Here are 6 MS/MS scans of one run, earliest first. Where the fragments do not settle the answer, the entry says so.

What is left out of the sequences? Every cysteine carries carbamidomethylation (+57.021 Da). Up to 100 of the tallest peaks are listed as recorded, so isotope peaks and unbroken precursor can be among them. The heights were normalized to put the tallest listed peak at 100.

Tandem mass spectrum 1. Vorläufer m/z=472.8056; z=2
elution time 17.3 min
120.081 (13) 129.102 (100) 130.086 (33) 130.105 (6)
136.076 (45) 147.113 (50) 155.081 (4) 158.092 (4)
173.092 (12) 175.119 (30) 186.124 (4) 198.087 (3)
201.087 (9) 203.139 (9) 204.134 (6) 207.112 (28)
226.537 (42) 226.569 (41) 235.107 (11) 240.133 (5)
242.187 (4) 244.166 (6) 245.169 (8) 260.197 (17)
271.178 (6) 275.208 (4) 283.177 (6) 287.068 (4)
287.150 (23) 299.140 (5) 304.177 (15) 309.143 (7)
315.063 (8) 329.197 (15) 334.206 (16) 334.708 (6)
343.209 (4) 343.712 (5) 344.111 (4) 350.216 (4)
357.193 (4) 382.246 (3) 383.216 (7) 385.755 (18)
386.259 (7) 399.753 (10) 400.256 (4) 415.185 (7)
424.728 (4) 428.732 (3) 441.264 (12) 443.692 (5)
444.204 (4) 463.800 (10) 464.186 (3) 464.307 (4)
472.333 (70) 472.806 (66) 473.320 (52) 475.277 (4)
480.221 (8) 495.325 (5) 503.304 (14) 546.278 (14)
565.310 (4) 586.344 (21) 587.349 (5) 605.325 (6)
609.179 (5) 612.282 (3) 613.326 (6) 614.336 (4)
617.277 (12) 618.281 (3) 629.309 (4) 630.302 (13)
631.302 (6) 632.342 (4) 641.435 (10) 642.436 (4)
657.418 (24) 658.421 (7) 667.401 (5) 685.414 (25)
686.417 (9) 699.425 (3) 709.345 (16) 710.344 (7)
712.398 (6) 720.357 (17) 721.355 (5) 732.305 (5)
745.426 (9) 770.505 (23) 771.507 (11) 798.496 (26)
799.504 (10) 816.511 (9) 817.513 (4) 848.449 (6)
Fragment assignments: -
Call: unidentified

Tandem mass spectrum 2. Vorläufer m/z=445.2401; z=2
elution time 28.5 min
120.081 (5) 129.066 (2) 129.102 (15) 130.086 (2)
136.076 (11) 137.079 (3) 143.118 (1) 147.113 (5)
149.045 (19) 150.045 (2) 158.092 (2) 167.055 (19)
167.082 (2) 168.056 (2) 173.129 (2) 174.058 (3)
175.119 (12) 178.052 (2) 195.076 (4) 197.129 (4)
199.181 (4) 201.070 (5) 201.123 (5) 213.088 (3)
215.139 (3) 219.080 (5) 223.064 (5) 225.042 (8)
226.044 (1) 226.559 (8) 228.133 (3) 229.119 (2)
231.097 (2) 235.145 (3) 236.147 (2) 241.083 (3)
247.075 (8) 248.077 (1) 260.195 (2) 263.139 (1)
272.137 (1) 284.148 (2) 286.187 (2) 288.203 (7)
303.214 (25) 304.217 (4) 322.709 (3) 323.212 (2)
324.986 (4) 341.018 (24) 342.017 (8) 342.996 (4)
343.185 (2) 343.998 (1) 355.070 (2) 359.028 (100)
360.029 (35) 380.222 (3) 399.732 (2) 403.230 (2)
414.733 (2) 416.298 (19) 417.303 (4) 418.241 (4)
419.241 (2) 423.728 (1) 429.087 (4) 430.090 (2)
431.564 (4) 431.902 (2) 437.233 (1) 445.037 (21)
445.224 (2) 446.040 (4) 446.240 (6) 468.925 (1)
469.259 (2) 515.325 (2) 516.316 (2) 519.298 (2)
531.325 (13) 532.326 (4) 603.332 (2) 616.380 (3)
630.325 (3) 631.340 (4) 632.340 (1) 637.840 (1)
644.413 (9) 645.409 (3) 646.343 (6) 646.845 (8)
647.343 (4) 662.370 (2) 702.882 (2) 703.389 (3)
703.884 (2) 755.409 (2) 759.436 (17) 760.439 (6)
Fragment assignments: -
Call: no reliable match

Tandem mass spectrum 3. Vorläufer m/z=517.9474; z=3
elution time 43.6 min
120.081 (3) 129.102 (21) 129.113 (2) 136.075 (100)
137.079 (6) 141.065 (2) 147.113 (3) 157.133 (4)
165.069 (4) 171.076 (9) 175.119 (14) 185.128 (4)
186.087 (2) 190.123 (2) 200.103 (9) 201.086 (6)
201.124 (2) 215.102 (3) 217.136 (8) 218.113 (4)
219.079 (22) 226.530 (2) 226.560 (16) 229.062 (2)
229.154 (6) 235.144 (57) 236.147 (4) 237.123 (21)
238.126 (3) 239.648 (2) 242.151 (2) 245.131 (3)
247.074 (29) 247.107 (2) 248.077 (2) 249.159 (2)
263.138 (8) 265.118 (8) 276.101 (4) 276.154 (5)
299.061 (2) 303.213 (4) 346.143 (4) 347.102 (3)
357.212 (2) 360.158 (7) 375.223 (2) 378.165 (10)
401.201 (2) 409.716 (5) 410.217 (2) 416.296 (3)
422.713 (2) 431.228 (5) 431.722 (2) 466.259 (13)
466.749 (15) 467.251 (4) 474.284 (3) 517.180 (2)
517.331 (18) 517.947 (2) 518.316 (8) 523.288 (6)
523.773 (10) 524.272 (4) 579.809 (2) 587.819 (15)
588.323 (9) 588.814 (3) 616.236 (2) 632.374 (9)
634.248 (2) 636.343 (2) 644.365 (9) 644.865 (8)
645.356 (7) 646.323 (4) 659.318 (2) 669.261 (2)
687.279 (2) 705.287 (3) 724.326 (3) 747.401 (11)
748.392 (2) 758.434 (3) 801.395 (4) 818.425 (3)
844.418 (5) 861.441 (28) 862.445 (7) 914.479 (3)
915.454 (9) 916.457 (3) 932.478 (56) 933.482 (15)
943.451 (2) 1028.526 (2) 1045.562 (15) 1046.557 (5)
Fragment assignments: -
Call: no peptide assigned
Several fragments fit a peptide of similar m/z: YVDMIANDDTIKR [z=3] - 175.119 [y1], 263.138 [b2], 303.213 [y2], 378.165 [b3], 416.296 [y3], 632.374 [y5], 747.401 [y6], 861.441 [y7], 932.478 [y8], 1045.562 [y9]

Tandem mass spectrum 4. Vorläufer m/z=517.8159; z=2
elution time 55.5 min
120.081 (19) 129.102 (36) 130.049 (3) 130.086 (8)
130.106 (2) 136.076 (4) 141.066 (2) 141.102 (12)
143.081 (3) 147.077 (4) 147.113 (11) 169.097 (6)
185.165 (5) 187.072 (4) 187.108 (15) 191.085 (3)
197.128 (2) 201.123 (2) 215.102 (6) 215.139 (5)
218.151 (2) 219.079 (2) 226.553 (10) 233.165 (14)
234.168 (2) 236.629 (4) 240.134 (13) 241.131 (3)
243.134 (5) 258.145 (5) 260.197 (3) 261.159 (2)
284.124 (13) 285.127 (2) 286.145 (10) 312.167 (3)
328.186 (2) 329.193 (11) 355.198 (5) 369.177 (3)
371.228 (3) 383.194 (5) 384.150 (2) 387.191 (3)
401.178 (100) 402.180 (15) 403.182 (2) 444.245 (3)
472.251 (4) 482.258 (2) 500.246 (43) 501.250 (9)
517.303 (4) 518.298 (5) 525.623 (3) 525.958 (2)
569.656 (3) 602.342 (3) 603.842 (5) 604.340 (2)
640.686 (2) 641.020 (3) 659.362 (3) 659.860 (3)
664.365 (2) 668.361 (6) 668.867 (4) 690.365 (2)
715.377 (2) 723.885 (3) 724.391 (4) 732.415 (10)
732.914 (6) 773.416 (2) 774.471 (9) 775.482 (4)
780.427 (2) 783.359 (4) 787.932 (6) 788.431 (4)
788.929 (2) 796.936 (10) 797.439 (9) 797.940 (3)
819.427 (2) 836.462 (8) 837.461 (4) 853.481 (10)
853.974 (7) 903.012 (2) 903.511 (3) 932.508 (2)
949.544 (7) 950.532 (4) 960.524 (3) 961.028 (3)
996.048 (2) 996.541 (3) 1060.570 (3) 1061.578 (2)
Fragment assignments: 147.113 [y1 +K], 218.151 [y2 +A], 774.471 [y8], 261.159 [b2 +FI], 129.102 [y1-H2O], 130.086 [y1-NH3], 201.123 [y2-NH3], 233.165 [a2], 120.081 [F immonium], 130.106 [y1-H2O isotope], 234.168 [a2 isotope], 775.482 [y8 isotope]
Call: FISGSVIIAK
P(correct): 0.65

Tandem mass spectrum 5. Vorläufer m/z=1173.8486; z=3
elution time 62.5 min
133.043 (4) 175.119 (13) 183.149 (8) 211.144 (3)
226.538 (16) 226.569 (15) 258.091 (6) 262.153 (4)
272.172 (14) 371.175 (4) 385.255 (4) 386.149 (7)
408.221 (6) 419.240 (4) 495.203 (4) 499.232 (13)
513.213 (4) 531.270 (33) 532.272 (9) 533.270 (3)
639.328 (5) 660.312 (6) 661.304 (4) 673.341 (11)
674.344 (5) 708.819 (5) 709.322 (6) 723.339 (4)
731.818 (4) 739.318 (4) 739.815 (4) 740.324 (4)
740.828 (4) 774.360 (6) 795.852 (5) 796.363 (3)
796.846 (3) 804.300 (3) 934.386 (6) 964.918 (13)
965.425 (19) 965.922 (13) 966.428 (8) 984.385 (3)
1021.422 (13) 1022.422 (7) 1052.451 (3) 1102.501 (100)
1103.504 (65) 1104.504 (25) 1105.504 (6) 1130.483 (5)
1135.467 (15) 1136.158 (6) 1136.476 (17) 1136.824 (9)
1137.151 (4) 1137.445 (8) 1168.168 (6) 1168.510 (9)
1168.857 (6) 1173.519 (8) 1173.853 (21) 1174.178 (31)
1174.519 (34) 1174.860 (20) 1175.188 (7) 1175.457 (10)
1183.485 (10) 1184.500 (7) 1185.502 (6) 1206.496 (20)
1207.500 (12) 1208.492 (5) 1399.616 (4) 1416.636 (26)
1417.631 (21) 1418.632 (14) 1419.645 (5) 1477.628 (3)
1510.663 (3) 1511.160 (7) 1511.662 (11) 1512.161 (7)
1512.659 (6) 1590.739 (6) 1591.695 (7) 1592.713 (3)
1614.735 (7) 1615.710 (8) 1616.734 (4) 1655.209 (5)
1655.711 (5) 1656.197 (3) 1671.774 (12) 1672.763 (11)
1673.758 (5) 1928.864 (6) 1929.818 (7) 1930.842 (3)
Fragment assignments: -
Call: unidentified

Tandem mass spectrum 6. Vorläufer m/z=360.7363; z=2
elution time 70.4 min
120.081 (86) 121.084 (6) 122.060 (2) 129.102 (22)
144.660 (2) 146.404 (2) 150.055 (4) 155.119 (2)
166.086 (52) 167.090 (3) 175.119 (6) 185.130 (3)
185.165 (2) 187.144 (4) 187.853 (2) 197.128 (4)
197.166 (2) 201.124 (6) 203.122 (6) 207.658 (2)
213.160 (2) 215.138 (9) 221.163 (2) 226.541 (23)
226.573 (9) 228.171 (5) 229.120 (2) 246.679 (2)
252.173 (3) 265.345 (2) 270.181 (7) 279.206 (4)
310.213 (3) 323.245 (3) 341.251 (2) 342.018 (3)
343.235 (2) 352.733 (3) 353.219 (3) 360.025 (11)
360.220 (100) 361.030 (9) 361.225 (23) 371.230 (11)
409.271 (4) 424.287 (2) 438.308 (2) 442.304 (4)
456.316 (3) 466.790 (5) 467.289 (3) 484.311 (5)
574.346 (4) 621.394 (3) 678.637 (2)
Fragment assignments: -
Call: unknown

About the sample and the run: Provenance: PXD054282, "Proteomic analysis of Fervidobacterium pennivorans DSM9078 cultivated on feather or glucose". The sample was sourced from Fervidobacterium pennivorans DSM 9078. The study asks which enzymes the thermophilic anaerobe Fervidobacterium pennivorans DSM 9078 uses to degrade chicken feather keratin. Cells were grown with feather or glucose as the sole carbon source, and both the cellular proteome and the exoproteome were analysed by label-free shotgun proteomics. enzyme=trypsin. Instrument used: Orbitrap Exploris 480.